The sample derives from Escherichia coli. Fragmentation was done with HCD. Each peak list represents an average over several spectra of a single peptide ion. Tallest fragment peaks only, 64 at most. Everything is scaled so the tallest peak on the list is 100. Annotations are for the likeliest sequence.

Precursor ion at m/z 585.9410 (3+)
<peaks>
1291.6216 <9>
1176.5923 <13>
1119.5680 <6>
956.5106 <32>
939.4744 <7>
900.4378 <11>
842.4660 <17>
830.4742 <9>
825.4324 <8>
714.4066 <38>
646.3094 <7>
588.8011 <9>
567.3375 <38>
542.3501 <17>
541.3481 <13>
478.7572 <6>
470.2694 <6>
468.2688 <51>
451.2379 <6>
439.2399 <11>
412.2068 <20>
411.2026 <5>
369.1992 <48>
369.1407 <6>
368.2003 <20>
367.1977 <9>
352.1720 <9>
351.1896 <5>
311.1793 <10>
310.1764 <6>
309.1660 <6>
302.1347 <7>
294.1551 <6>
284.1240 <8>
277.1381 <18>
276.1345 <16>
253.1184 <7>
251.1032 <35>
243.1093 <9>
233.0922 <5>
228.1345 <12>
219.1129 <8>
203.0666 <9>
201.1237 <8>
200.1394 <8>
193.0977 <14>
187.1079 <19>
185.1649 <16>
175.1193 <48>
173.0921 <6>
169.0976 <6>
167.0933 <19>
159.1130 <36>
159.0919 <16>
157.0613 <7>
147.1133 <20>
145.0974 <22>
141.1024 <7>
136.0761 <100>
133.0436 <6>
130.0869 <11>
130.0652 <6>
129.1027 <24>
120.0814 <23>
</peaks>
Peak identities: y1 at 175.12, y2 at 369.20, y3 at 468.27, y4 at 567.34, y5 at 714.41, y6 at 842.47, y7 at 956.51, y7++ at 478.76, y8 at 1119.57, y9 at 1176.59, y9++ at 588.80, y10 at 1291.62, y10++ at 646.31, b2 at 187.11, b3 at 302.13, y2-H2O at 351.19, y2-NH3 at 352.17, y3-NH3 at 451.24, y6-NH3 at 825.43, y7-NH3 at 939.47, b2-H2O at 169.10, b3-H2O at 284.12, a2 at 159.11, int. SD at 203.07, int. NQ at 243.11, int. QF at 276.13, int. VH(+57.02) at 294.16, imm F at 120.08, imm Y at 136.08
Likeliest peptide: VSDYDGYNQFVVH(+57.02)R - 99%
Modified residues: carbamidomethylation on H13 | Chemical formula: C78H110N22O25 | Theoretical neutral mass: 1754.8012 Da | Explained intensity: 58% | Bond coverage: 12 of 13 | Protein's organism: Escherichia coli | Order not shown by the fragments: V1-S2